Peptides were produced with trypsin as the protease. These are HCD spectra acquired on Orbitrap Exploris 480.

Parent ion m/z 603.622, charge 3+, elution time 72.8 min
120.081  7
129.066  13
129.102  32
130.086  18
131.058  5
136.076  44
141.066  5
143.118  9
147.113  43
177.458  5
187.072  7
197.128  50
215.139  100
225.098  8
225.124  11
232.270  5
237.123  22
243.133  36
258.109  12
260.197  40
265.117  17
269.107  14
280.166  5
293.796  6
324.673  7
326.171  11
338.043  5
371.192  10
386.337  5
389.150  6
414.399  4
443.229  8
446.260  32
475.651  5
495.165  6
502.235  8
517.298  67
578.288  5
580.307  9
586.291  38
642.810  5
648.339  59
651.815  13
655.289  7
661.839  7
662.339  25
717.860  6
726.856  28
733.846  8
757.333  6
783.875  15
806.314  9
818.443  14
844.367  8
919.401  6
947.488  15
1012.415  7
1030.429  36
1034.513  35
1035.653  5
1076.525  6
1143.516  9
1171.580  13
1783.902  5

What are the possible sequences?
ELTYMHSEGIMAGELK (99%)

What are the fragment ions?
mz,ion
129.07,internal AG
129.10,y1-H2O
130.09,y1-NH3
136.08,immonium Y
147.11,y1
187.07,internal EG
215.14,a2
225.10,internal HS
225.12,b2-H2O
237.12,internal TY-CO
243.13,b2
258.11,internal AGE
260.20,y2
265.12,internal TY
269.11,internal MH
324.67,y6^2
326.17,b3-H2O
371.19,internal AGEL
389.15,internal MAGE
446.26,y4
517.30,y5
586.29,y11^2
642.81,y12-H2O^2
648.34,y6
651.82,y12^2
757.33,b6-H2O
783.88,y14^2
818.44,y8
844.37,b7-H2O
947.49,y9
1030.43,b9-H2O
1034.51,y10
1143.52,b10-H2O
1171.58,y11

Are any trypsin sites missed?
Count: 0.